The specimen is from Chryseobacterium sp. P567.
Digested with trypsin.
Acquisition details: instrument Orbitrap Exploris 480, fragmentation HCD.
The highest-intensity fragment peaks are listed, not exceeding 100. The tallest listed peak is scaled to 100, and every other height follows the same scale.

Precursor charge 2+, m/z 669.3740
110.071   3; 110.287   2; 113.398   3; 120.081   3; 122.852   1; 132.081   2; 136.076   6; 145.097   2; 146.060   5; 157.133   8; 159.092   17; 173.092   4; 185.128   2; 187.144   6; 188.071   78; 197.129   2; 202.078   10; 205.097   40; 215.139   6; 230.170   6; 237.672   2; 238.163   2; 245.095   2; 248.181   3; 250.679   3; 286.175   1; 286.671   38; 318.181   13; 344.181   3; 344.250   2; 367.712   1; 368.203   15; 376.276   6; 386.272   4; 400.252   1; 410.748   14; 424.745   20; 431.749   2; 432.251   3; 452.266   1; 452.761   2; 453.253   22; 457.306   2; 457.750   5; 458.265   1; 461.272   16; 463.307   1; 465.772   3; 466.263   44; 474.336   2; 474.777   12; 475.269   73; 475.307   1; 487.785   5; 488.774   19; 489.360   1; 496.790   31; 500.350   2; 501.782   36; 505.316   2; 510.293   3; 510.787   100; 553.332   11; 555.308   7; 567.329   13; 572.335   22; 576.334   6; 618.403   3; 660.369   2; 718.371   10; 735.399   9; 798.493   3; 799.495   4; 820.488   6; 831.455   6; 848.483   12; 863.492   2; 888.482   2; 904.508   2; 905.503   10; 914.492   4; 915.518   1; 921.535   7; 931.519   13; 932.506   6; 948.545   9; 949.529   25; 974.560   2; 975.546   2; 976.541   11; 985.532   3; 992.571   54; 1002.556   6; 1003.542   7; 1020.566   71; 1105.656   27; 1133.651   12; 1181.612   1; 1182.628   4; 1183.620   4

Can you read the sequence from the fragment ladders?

Taking the precursor at m/z 669.3740 with its charge of 2+, we get a neutral mass of 1336.733 Da.

b series read N-terminus first; origin at a proton (1.007):
b1 386.272: +385.265 = R with the terminal +229.16
b2 457.306: +71.034 = A
b3 572.335: +115.029 = D
b4 735.399: +163.064 = Y
b5 848.483: +113.084 = L/I
b6 949.529: +101.046 = T
b7 1020.566: +71.037 = A
b8 1133.651: +113.085 = L/I
Last b -> MH+ - H2O (whole peptide): 186.08 = W

The peptide in the match is (tmt)-RADYLTAIW, at 1336.734 Da by calculation. Telling L from I takes more than these masses.

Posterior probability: 99%
Peak identities: [(136.076, "imm. Y"), (145.097, "TA-28 internal"), (157.133, "AI-28 internal"), (159.092, "imm. W"), (173.092, "TA internal"), (185.128, "AI internal"), (187.144, "LT-28 internal"), (197.129, "LT-18 internal"), (205.097, "y1"), (215.139, "LT internal"), (230.170, "whole tag"), (286.175, "LTA internal"), (318.181, "y2"), (368.203, "b4^2+"), (386.272, "b1"), (424.745, "b5^2+"), (457.306, "b2"), (466.263, "b6-18^2+"), (475.269, "b6^2+"), (501.782, "b7-18^2+"), (510.787, "b7^2+"), (555.308, "b3-17"), (567.329, "b8^2+"), (572.335, "b3"), (660.369, "precursor-18^2+"), (718.371, "b4-17"), (735.399, "b4"), (820.488, "a5"), (831.455, "b5-17"), (848.483, "b5"), (921.535, "a6"), (931.519, "b6-18"), (932.506, "b6-17"), (949.529, "b6"), (992.571, "a7"), (1002.556, "b7-18"), (1003.542, "b7-17"), (1020.566, "b7"), (1105.656, "a8"), (1133.651, "b8")]